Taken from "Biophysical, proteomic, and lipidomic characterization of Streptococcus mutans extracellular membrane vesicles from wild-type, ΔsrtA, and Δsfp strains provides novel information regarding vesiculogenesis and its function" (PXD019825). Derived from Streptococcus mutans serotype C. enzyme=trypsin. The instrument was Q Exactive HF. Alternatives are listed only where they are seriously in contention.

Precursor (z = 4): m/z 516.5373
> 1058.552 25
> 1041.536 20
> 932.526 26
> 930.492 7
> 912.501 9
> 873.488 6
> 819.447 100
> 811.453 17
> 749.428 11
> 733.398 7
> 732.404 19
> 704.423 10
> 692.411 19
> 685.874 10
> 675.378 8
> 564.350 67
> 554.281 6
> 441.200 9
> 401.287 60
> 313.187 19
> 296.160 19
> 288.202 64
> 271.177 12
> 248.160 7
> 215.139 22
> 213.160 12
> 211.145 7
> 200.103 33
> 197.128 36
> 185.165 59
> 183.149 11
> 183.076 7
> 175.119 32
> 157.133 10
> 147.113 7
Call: ELAQPLKKNEYGQYLLR, 99%
Chemical formula: C94H151N25O27
Error: -0.5 ppm
Intensity explained: 57%
Backbone bonds with an ion: 9 of 16
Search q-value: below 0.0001
Protein: Glucose-1-phosphate thymidylyltransferase (rmlA, P95778)
Position in protein: 268-284
Protein's organism: Streptococcus mutans
Assigned peaks: y1 175.12 | internal PL-CO 183.15 | internal AQ 200.10 | internal PL 211.15 | a2 215.14 | y2-NH3 271.18 | y2 288.20 | b3-H2O 296.16 | internal LAQ 313.19 | y3 401.29 | y4 564.35 | y5-NH3 675.38 | y5 692.41 | y6-NH3 732.40 | y6 749.43 | y13 2+ 811.45 | y7 912.50 | y8 1041.54